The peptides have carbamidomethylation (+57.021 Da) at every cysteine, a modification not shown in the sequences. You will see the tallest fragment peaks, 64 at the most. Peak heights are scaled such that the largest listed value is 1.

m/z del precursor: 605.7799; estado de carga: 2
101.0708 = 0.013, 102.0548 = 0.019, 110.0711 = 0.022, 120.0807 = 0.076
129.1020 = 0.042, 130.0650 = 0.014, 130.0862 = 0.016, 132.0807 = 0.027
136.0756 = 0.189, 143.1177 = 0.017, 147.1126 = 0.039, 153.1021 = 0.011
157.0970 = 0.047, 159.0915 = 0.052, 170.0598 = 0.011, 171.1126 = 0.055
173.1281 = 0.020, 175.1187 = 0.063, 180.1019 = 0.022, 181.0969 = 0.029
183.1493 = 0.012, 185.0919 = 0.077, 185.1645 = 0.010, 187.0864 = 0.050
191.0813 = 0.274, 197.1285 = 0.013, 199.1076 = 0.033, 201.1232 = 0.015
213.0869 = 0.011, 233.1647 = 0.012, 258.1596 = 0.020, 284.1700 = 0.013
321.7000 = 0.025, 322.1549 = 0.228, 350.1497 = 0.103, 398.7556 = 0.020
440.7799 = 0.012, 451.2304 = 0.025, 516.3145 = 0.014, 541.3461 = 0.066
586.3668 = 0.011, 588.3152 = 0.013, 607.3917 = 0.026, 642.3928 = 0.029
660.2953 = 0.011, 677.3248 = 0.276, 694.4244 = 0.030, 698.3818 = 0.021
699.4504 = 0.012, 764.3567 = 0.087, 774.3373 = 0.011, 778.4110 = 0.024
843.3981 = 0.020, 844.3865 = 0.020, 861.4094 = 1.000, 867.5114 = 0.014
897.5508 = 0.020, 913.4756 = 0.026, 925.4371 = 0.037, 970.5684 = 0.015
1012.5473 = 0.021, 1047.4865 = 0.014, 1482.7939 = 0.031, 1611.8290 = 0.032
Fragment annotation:
102.05 immonium E
120.08 immonium F
136.08 immonium Y
157.10 PS-CO internal
159.09 immonium W
175.12 y1
185.09 PS internal
322.15 a2
350.15 b2
451.23 y3
660.30 y5-NH3
677.32 y5
764.36 y6
843.40 y7-H2O
844.39 y7-NH3
861.41 y7
1047.49 y8
Candidate sequences:
1. YWPSPEFER 99%
Mods: none
Elemental formula: C58H75N13O16
Precursor error: -0.2 ppm
Intensity explained: 64%
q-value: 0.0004
Neutral mass: 1209.545 Da
Residues the ladder does not order: P5-E6, F7-E8

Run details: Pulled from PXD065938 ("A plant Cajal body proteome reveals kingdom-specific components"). The sample derives from Nicotiana benthamiana. Sample details: material: leaf nuclear fractions and isolated Cajal bodies; extract: fluorescence-activated sorted nuclei and particles, crosslink reversed; method: label-free, Orbitrap Exploris 480, top20 HCD; pooled peak list. Enzyme: trypsin. Where isotope peaks gave a fragment's charge, it was converted to its singly charged m/z.